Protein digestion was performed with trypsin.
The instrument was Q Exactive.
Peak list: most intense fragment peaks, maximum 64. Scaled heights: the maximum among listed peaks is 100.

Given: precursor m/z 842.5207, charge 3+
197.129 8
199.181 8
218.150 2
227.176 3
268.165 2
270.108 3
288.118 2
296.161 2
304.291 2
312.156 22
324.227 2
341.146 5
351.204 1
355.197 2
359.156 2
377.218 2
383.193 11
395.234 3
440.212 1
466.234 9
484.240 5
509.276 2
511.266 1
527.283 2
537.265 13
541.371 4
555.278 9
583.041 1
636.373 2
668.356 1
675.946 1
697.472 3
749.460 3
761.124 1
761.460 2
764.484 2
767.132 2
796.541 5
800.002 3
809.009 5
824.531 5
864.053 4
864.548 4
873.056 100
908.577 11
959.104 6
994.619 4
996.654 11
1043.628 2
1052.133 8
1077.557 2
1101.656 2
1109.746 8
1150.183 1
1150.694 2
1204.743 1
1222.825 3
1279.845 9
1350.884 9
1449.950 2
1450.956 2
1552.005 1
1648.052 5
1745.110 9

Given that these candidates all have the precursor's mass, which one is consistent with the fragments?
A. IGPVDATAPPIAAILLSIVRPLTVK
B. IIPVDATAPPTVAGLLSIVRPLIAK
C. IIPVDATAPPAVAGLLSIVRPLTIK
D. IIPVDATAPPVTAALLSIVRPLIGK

The peptide is IIPVDATAPPTVAGLLSIVRPLIAK (B). b and y ion matches: 1 for A, 23 for B, 12 for C and 15 for D.

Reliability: 99%
What each peak is: 218.150 -> y2; 541.371 -> y5; 697.472 -> y6; 796.541 -> y7; 996.654 -> y9; 1109.746 -> y10; 1222.825 -> y11; 1279.845 -> y12; 1350.884 -> y13; 675.946 -> y13(2+); 1449.950 -> y14; 1648.052 -> y16; 824.531 -> y16(2+); 1745.110 -> y17; 873.056 -> y17(2+); 908.577 -> y18(2+); 959.104 -> y19(2+); 994.619 -> y20(2+); 1052.133 -> y21(2+); 1101.656 -> y22(2+); 1150.183 -> y23(2+); 767.132 -> y23(3+); 227.176 -> b2; 324.227 -> b3; 864.053 -> y17-18(2+); 864.548 -> y17-17(2+); 1043.628 -> y21-17(2+); 199.181 -> a2; 197.129 -> internal PV; 270.108 -> internal DAT-18; 288.118 -> internal DAT; 296.161 -> internal PPT; 312.156 -> internal PVD; 359.156 -> internal DATA; 383.193 -> internal PVDA; 484.240 -> internal PVDAT; 555.278 -> internal PVDATA; 1150.694 -> y23(2+) 13C; 1450.956 -> y14 13C